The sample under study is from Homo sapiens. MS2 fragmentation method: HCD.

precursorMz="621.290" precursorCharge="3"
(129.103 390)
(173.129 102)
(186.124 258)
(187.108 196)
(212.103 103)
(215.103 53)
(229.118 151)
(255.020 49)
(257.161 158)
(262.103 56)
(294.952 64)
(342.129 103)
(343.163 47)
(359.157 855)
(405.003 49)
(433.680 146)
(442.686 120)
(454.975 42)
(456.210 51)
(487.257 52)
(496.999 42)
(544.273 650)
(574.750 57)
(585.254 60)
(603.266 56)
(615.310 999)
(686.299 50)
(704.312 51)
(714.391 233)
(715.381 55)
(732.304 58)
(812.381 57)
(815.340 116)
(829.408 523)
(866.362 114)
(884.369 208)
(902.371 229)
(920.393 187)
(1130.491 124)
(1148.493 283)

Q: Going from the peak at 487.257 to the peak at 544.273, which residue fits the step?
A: The distance between the peaks is 57.016, which fits the residue mass of glycine (G), 57.021.

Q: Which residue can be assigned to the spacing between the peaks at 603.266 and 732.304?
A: Subtraction gives 129.038, which matches the residue mass of glutamate (E) (129.043).

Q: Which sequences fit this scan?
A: ESKEEETSIDVAGKPNE
Reliability: probable, 90%

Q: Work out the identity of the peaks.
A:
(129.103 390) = ?
(173.129 102) = ?
(186.124 258) = GK internal
(187.108 196) = DV-CO internal
(212.103 103) = PN internal
(215.103 53) = DV internal
(229.118 151) = ID internal
(255.020 49) = ?
(257.161 158) = AGK internal
(262.103 56) = y(2)
(294.952 64) = ?
(342.129 103) = y(3)-NH3
(343.163 47) = DVAG internal
(359.157 855) = y(3)
(405.003 49) = ?
(433.680 146) = ?
(442.686 120) = ?
(454.975 42) = ?
(456.210 51) = b(4)-H2O
(487.257 52) = y(4)
(496.999 42) = ?
(544.273 650) = y(5)
(574.750 57) = b(10)²⁺
(585.254 60) = b(5)-H2O
(603.266 56) = b(5)
(615.310 999) = y(6)
(686.299 50) = ?
(704.312 51) = a(6)
(714.391 233) = y(7)
(715.381 55) = ?
(732.304 58) = b(6)
(812.381 57) = y(8)-NH3
(815.340 116) = b(7)-H2O
(829.408 523) = y(8)
(866.362 114) = ?
(884.369 208) = ?
(902.371 229) = b(8)-H2O
(920.393 187) = b(8)
(1130.491 124) = b(10)-H2O
(1148.493 283) = b(10)

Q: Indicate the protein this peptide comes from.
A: Monocarboxylate transporter 1 (SLC16A1, P53985), residues 460 to 476.

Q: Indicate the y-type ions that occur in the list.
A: y2, y3, y4, y5, y6, y7 and y8.